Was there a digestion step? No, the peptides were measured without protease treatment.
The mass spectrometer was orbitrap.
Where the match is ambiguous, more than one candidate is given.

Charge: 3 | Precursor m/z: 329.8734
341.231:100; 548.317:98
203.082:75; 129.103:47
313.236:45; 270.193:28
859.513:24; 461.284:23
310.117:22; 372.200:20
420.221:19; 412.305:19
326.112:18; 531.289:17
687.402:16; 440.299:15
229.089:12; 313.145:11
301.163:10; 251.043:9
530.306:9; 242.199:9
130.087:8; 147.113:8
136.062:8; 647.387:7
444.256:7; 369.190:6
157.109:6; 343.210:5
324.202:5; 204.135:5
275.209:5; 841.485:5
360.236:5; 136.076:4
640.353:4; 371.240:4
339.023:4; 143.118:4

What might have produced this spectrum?
RLAVSTRGK
Conf.: very high

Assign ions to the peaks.
147.113 [y1], 204.135 [y2], 360.236 [y3], 461.284 [y4], 548.317 [y5], 647.387 [y6], 270.193 [b2], 341.231 [b3], 440.299 [b4], 129.103 [y1-H2O], 130.087 [y1-NH3], 343.210 [y3-NH3], 444.256 [y4-NH3], 530.306 [y5-H2O], 531.289 [y5-NH3], 242.199 [a2], 313.236 [a3], 412.305 [a4], 324.202 [p-NH3³⁺]

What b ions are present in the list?
b2, b3 and b4.

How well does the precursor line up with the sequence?
By calculation the m/z is 329.8734, which means an error of -0.1 ppm.